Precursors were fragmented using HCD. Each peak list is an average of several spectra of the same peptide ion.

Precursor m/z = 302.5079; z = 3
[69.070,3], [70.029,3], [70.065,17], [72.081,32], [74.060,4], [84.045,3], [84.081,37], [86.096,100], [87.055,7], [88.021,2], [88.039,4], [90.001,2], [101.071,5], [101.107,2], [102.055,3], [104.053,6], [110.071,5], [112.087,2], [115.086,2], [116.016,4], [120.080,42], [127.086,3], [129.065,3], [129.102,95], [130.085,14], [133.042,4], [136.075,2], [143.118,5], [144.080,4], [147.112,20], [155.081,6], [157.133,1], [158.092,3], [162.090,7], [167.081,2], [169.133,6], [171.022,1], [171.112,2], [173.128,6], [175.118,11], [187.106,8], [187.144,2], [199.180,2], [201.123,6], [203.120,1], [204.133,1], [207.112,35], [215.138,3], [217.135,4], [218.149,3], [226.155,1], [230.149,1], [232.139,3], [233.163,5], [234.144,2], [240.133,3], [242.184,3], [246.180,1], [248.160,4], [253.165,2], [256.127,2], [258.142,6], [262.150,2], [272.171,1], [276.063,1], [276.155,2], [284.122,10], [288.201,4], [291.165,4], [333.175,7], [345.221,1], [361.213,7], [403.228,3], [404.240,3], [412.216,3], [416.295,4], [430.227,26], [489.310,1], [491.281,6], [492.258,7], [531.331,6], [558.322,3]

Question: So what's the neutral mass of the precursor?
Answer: The expression (m/z − 1.00728) × 3 evaluates to 904.502 Da.

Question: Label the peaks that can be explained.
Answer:
* 147.112 = y1
* 74.060 = y1 2+
* 276.155 = y2
* 333.175 = y3
* 430.227 = y4
* 558.322 = y5
* 129.102 = y1-H2O
* 130.085 = y1-NH3
* 258.142 = y2-H2O
* 412.216 = y4-H2O
* 207.112 = a2
* 127.086 = int. PG-CO
* 155.081 = int. PG
* 226.155 = int. KP
* 242.184 = int. LK
* 284.122 = int. PGE
* 70.065 = immonium P
* 84.045 = immonium E-H2O
* 84.081 = immonium K-NH3
* 86.096 = immonium L/I
* 101.107 = immonium K
* 102.055 = immonium E
* 120.080 = immonium F

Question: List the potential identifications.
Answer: SFLKPGEK
Confidence: fairly high
Not ruled out: n/a

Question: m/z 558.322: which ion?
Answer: m/z 558.322: y5, the last 5 residues (KPGEK), charge 1+.

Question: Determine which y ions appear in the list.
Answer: y1, y2, y3, y4 and y5.

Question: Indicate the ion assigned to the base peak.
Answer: m/z 86.096, ion immonium L/I, the immonium ion of leucine or isoleucine.